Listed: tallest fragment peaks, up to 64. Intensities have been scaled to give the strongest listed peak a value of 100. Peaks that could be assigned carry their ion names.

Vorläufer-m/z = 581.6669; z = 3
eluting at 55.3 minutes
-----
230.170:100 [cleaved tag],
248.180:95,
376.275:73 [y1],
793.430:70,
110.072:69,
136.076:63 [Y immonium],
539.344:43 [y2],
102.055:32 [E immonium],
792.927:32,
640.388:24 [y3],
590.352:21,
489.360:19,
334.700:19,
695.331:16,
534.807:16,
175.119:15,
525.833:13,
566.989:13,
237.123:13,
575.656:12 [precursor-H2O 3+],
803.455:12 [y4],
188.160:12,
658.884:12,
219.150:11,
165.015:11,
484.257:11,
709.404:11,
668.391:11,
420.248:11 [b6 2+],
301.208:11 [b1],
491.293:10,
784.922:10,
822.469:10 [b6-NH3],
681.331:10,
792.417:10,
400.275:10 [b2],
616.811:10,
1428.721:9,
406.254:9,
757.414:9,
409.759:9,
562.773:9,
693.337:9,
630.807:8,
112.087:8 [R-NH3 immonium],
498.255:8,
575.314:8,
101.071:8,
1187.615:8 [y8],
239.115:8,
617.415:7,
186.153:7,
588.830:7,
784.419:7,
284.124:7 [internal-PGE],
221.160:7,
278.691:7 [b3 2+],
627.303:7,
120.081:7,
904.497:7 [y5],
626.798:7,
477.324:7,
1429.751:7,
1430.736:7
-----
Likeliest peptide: [+229.1629]-AVRPGETYTYK[+229.1629]
Confidence: 0.99
PTMs: a TMT 6/10/11-plex tag on the N-terminus and a TMT 6/10/11-plex tag on K11
Theoretical neutral mass: 1741.9769 Da
Precursor mass error: +1.1 ppm
Backbone bonds with an ion: 8 of 10
Protein match: Coagulation factor V (F5, Q28107)
Position in protein: 473-483

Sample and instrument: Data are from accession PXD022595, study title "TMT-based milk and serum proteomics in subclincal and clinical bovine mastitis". Organism: Bos taurus. The sample: material: serum. Protein digestion was performed with trypsin. Spectra were acquired on Q Exactive.